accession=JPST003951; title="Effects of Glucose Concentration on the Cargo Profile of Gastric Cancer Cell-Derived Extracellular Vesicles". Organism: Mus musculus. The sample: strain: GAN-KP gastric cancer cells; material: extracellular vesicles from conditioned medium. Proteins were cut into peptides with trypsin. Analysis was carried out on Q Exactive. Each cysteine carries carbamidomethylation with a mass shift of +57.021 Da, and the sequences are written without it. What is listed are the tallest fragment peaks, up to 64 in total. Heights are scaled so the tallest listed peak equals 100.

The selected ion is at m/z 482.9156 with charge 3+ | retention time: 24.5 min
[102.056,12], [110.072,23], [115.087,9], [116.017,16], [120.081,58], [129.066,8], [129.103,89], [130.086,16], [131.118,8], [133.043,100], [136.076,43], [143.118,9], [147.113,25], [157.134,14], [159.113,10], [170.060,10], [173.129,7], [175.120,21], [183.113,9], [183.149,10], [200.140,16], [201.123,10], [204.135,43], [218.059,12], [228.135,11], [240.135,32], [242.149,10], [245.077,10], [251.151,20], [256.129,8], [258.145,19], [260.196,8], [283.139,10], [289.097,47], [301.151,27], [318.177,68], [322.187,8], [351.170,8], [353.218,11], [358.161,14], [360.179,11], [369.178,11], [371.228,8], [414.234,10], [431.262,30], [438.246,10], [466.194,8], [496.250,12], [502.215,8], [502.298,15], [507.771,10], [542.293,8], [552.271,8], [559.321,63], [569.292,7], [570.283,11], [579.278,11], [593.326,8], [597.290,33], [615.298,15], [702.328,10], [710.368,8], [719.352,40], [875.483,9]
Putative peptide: EKEDLLCGAINGK
Posterior probability: 99%
Could also be: none
Modified residues: only the fixed ones
Molecular formula: C60H103N17O22S
Matched intensity: 66%
Taxon: Mus musculus
Neutral mass: 1445.725 Da
Order taken from the database: E1-K2, E3-D4
Matched peaks:
102.06 a(1)
129.07 int(GA)
129.10 y(1)-H2O
130.09 y(1)-NH3
133.04 imm. C(cam)
147.11 y(1)
200.14 int(IN-CO)
204.14 y(2)
218.06 int(CG)
228.14 int(IN)
240.14 b(2)-H2O
242.15 int(GAI)
245.08 int(ED)
258.15 b(2)
289.10 int(CGA)
301.15 y(3)-NH3
318.18 y(3)
358.16 int(EDL)
360.18 y(7)^2
369.18 b(3)-H2O
414.23 y(4)-NH3
431.26 y(4)
502.22 b(4)
502.30 y(5)
542.29 y(6)-NH3
559.32 y(6)
597.29 b(5)-H2O
615.30 b(5)
702.33 y(7)-NH3
710.37 b(6)-H2O
719.35 y(7)